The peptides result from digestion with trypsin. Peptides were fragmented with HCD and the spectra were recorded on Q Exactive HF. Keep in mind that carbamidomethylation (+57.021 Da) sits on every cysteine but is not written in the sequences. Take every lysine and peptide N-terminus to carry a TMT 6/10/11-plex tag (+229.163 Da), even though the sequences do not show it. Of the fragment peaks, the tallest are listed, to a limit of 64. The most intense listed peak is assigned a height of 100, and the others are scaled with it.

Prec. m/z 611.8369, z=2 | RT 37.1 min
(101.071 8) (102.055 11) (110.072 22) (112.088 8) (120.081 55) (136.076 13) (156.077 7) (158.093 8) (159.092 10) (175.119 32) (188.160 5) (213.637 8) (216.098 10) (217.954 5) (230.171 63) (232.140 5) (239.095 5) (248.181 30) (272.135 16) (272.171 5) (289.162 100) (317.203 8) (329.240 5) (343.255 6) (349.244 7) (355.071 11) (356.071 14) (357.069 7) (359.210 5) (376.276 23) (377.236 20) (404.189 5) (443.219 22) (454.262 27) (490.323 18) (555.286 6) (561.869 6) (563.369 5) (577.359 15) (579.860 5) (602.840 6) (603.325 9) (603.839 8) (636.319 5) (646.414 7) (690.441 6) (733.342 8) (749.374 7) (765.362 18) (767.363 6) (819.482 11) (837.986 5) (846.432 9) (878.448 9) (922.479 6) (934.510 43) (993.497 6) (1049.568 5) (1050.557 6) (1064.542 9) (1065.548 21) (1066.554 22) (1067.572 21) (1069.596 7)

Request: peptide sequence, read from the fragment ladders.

For precursor m/z 611.8369 and charge 2+: neutral mass 1221.659 Da.

y ladder from the C-terminus, baseline water + proton = 19.018:
y1 175.119: +156.101 = R
y2 289.162: +114.043 = N
y3 404.189: +115.027 = D
y(n) 733.342: +329.153 = an unresolved gap
y(n) 846.432: +113.090 = L/I
Difference between MH+ and the last y ion: 376.23 = F with the terminal +229.16

The b-ion series, read from the N-terminus, with a start of 1.007 (one proton):
b1 377.236: +376.229 = F with the terminal +229.16
b2 490.323: +113.087 = L/I
b3 577.359: +87.036 = S
b4 690.441: +113.082 = L/I
b5 819.482: +129.041 = E
b6 934.510: +115.028 = D
MH+ - H2O - last b ion: 270.15 = a gap (could be N + R, in either order)

Matched peptide: FISIEDNR. Calculated mass: 1221.656 Da. Telling L from I takes more than these masses.

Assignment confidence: near certain, 99%
Fragment matches: {"imm. E": 102.06, "imm. R-NH3": 112.09, "imm. F": 120.08, "y(1)-NH3": 158.09, "y(1)": 175.12, "intact tag": 230.17, "y(2)-NH3": 272.14, "y(2)": 289.16, "a(1)": 349.24, "b(1)": 377.24, "y(3)": 404.19, "b(2)": 490.32, "b(3)": 577.36, "prec-NH3++": 603.33, "b(4)": 690.44, "y(6)": 733.34, "b(5)": 819.48, "y(7)": 846.43, "b(6)": 934.51}